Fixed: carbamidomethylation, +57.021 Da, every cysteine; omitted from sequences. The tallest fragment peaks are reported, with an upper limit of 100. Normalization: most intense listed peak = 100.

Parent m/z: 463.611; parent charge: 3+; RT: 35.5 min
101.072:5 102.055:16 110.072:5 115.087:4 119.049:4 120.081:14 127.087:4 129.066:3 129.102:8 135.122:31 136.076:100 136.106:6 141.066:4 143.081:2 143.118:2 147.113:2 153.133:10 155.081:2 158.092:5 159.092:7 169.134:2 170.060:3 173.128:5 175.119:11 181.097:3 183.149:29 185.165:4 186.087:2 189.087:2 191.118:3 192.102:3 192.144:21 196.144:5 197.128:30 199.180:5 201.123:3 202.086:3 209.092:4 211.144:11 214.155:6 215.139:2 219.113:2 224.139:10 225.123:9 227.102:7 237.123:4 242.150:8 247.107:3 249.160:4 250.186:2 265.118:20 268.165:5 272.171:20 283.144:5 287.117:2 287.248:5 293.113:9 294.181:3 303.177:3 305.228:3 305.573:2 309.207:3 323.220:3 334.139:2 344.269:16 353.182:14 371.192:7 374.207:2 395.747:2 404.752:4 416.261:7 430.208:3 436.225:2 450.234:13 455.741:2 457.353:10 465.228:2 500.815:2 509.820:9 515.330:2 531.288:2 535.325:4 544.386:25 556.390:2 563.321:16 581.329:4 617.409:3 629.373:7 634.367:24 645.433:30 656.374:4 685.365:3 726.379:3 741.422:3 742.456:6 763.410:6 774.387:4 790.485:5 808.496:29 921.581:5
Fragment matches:
a1: 101.072
immonium E: 102.055
y1-H2O: 135.122
immonium Y: 136.076
y1-NH3: 136.106
y1: 153.133
int. SL-CO: 173.128
int. PI-CO: 183.149
int. TS: 189.087
int. GK(+6): 192.144
int. SL: 201.123
int. EP-H2O: 209.092
int. PI: 211.144
a2: 214.155
b2-H2O: 224.139
b2-NH3: 225.123
int. EP: 227.102
int. YT-CO: 237.123
b2: 242.150
int. YT-H2O: 247.107
int. YT: 265.118
y2: 287.248
int. LGK(+6): 305.228
y6++: 323.220
y3: 344.269
b3-H2O: 353.182
b3: 371.192
int. PIY: 374.207
y7-H2O++: 395.747
y7++: 404.752
b4-H2O: 450.234
y4: 457.353
int. IYTS: 465.228
y9-H2O++: 500.815
y9++: 509.820
y5: 544.386
b5-H2O: 563.321
b5: 581.329
y6: 645.433
b6-H2O: 726.379
y7-H2O: 790.485
y7: 808.496
y8: 921.581
Best hit: QLEPIYTSLGK(+6)K(+6) (confident)
Formula: C51[13C]12H105N15O19
Calculated monoisotopic mass: 1387.8114 Da
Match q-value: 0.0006
Organism: Mus musculus
Measured neutral mass: 1387.811 Da
Residues whose order the peaks leave open: Q1-L2

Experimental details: Sample origin: Mus musculus. Experimental condition: treatment: pulsed SILAC heavy lysine diet. The digest was prepared with trypsin. Peptide fragmentation: HCD.